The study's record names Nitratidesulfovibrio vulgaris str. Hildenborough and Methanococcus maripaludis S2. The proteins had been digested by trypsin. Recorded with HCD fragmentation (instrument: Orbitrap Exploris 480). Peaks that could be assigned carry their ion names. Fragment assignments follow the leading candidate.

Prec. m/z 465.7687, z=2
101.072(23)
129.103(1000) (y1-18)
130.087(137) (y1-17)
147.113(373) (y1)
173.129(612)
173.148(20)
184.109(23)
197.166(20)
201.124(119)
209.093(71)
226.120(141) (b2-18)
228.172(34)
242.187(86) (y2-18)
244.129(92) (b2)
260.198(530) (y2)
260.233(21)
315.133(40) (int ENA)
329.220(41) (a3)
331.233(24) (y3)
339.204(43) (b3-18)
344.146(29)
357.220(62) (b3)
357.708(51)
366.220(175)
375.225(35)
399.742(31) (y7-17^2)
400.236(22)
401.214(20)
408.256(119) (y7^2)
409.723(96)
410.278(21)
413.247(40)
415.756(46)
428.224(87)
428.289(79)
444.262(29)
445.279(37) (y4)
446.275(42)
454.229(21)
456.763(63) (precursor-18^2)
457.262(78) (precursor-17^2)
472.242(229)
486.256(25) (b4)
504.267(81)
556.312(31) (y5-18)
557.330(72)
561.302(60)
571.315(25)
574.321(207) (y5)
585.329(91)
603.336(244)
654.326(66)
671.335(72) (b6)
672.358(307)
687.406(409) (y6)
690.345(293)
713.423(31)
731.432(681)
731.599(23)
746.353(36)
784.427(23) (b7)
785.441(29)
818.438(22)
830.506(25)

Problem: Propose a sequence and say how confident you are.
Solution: DKIENAIK, secure, 99%

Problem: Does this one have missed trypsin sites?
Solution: No cut occurred after K2, so the count is 1.

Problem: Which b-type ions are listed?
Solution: b2, b3, b4, b6 and b7.